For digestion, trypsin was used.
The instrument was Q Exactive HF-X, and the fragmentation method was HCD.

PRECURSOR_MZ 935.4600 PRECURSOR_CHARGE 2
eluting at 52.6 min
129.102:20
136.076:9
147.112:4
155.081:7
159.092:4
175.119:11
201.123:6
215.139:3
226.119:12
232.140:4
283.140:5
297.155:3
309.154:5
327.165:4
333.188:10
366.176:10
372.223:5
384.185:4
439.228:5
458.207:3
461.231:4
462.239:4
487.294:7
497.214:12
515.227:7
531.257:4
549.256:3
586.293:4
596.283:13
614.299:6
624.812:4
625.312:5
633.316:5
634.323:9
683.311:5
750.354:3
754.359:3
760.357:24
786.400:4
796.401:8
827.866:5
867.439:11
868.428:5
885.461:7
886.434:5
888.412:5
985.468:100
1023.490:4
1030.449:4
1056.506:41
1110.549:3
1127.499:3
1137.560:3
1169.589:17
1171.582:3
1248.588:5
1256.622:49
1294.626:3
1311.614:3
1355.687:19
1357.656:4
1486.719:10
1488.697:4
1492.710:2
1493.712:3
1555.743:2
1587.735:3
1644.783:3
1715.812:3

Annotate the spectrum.
| m/z | ion |
|---|---|
| 175.119 | y1 +R |
| 232.140 | y2 +G |
| 333.188 | y3 +T |
| 760.357 | y7 |
| 888.412 | y8 +Q |
| 985.468 | y9 +P |
| 1056.506 | y10 +A |
| 1169.589 | y11 +L |
| 1256.622 | y12 +S |
| 1355.687 | y13 +V |
| 1486.719 | y14 +M |
| 1644.783 | y16 +GT |
| 1715.812 | y17 +A |
| 155.081 | b2 +GP |
| 226.119 | b3 +A |
| 283.140 | b4 +G |
| 384.185 | b5 +T |
| 515.227 | b6 +M |
| 614.299 | b7 +V |
| 885.461 | b10 +SLA |
| 1110.549 | b12 +PQ |
| 1294.626 | b14 +PS |
| 366.176 | b5-H2O |
| 497.214 | b6-H2O |
| 596.283 | b7-H2O |
| 683.311 | b8-H2O |
| 796.401 | b9-H2O |
| 867.439 | b10-H2O |
| 201.123 | int. SL |
| 297.155 | int. APQ |
| 327.165 | int. PAGT |
| 458.207 | int. PAGTM |

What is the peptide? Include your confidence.
GPAGTMVSLAPQPSQDTGR
Match confidence: confident

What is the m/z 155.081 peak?
Identity of m/z 155.081: b2 - the first 2 residues (GP), charge 1+.

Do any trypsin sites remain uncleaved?
None.

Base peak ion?
That's y9 at m/z 985.468, in other words the last 9 residues (PQPSQDTGR), charge 1+.

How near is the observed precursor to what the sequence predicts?
Using the theoretical m/z of 935.4598, one obtains an error of +0.2 ppm.